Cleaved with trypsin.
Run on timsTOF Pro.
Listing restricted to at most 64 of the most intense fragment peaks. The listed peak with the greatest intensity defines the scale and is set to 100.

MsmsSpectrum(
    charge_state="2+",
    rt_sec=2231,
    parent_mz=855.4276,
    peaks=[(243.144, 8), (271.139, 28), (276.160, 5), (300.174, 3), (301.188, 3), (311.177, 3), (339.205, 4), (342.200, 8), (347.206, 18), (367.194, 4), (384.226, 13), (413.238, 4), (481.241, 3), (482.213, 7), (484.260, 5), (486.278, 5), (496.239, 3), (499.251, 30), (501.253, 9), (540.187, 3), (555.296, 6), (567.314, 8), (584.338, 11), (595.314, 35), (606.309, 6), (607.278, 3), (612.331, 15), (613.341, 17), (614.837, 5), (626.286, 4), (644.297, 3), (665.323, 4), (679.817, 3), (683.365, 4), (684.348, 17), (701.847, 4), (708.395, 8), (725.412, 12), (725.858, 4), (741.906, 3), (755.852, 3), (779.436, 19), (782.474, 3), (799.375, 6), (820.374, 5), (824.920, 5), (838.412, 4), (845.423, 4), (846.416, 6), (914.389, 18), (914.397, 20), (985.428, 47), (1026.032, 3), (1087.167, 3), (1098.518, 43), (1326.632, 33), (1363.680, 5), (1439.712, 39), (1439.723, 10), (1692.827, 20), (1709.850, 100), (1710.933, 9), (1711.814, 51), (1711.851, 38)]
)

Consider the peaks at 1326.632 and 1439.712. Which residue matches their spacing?
They sit 113.080 apart, and that matches leucine or isoleucine (L/I) (residue mass 113.084).

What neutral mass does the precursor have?
1708.841 Da, obtained as 2 × (m/z − 1.00728).

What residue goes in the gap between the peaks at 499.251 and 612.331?
Observed difference: 113.080. Matching residue: leucine or isoleucine (L/I). Residue mass: 113.084.

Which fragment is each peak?
347.21  y3 +ATR
484.26  y4 +H
555.30  y5 +A
684.35  y6 +E
799.38  y7 +D
914.40  y8 +D
985.43  y9 +A
1098.52  y10 +L
606.31  y11²⁺ +I
1326.63  y12 +D
1439.71  y13 +I
271.14  b3 +NGV
384.23  b4 +I
499.25  b5 +D
612.33  b6 +I
725.41  b7 +L
367.19  b4-NH3
481.24  b5-H2O
595.31  b6-NH3
708.40  b7-NH3
779.44  b8-NH3
243.14  a3
584.34  a6
846.42  precursor-H2O²⁺
1709.85  precursor
342.20  int. IDI
413.24  int. DILA

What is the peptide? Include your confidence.
#1 NGVIDILADDEAHATR	confident, 99%